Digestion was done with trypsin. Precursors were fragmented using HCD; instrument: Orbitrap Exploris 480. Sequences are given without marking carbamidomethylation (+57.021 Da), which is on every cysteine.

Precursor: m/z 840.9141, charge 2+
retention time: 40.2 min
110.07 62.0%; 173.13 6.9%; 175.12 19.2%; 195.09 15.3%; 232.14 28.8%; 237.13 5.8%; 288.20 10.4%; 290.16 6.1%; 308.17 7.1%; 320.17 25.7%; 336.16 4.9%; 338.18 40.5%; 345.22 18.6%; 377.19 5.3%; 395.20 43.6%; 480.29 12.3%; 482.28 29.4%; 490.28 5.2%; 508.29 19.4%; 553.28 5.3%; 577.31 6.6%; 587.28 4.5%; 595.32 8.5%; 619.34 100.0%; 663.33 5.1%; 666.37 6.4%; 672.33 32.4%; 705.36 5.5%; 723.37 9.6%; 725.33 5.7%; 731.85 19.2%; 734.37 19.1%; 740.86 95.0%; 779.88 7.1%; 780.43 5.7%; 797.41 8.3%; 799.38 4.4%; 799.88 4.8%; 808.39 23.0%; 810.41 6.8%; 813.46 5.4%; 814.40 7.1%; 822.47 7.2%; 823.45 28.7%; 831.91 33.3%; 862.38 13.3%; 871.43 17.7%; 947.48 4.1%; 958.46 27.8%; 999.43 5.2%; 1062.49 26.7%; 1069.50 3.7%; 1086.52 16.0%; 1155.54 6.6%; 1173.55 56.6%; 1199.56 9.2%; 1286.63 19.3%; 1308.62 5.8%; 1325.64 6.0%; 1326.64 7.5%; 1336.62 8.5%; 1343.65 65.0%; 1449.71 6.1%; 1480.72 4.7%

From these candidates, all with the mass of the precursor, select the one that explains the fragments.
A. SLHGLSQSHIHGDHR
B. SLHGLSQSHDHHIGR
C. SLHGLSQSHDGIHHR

The answer is B, SLHGLSQSHDHHIGR. Number of matched b and y ions: 20 for A, 27 for B and 22 for C.

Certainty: 99%
Peaks accounted for:
110.07 → imm. H
173.13 → a2
175.12 → y1
195.09 → internal-HG
232.14 → y2
308.17 → internal-LHG
320.17 → b3-18
338.18 → b3
345.22 → y3
377.19 → b4-18
395.20 → b4
480.29 → a5
482.28 → y4
490.28 → b5-18
508.29 → b5
577.31 → b6-18
587.28 → y10^2
595.32 → b6
619.34 → y5
663.33 → y12-18^2
672.33 → y12^2
705.36 → b7-18
731.85 → y13-18^2
734.37 → y6
740.86 → y13^2
797.41 → y14^2
810.41 → b8
831.91 → precursor-18^2
871.43 → y7
947.48 → b9
958.46 → y8
1062.49 → b10
1069.50 → y9-17
1086.52 → y9
1155.54 → y10-18
1173.55 → y10
1199.56 → b11
1286.63 → y11
1308.62 → a12
1325.64 → y12-18
1326.64 → y12-18 13C
1336.62 → b12
1343.65 → y12
1449.71 → b13
1480.72 → y13